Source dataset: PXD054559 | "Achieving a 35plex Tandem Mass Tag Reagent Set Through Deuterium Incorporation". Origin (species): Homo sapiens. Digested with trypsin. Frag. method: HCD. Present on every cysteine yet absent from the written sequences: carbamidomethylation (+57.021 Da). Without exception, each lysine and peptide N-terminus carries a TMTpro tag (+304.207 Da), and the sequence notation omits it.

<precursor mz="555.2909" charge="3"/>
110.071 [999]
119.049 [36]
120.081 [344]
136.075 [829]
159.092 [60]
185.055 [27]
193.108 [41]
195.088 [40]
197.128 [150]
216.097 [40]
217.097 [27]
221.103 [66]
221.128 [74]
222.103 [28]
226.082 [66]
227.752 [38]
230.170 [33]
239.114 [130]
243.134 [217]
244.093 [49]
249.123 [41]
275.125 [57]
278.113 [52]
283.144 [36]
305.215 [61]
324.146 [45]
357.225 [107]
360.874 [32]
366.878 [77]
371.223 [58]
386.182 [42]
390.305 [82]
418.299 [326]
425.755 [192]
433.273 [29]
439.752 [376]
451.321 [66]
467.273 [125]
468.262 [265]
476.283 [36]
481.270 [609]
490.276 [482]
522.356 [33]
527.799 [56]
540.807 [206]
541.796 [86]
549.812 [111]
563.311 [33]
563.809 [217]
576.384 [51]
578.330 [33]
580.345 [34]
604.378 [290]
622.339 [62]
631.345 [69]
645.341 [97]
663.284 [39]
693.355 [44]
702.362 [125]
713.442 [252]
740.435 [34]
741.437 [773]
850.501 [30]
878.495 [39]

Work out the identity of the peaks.
b1 +I (418.299), b2 +W (604.378), b3 +H (741.437), b3++ (371.223), b4 +H (878.495), b4++ (439.752), b5++ +T (490.276), b6++ +F (563.809), b7++ +Y (645.341), b8++ +N (702.362), y2-H2O (243.134), b5-H2O++ (481.270), b8-H2O++ (693.355), a1 (390.305), a2 (576.384), a3 (713.442), a4 (850.501), internal NE-CO (216.097), internal HT-H2O (221.103), internal TF-CO (221.128), internal NE-H2O (226.082), internal HT (239.114), internal NE (244.093), internal TF (249.123), internal HH (275.125), internal YN (278.113), internal WH (324.146), internal HTF (386.182), imm H (110.071), imm F (120.081), imm Y (136.075), imm W (159.092), tag ion (305.215)

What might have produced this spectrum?
IWHHTFYNEL
Certainty: secure
Close rivals: none close

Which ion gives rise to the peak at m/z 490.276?
The peak at m/z 490.276 is b5++: the first 5 residues (IWHHT), charge 2+.